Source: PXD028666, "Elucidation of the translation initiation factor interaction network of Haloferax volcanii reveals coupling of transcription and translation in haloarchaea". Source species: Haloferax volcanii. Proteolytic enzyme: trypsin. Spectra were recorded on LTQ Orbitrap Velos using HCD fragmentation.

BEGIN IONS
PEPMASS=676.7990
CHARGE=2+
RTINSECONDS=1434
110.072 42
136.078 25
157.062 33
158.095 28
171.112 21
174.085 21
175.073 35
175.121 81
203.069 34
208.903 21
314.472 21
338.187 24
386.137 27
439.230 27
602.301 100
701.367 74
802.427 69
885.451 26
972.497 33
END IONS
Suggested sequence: SDNSM(ox)TVYTYR
Certainty: 90%
Theoretical neutral mass: 1351.5714 Da
Mass error: +8.9 ppm
Matched intensity: 74%
Bond coverage: 7 of 10
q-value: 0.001
Order not fixed by the main ion series: S1-D2, N3-M5
What each peak is: imm Y (136.078), y(1)-NH3+ (158.095), a(2)+ (175.073), y(1)+ (175.121), b(2)+ (203.069), y(2)+ (338.187), b(4)-H2O+ (386.137), y(3)+ (439.230), y(4)+ (602.301), y(5)+ (701.367), y(6)+ (802.427), y(7)-CH4SO+ (885.451)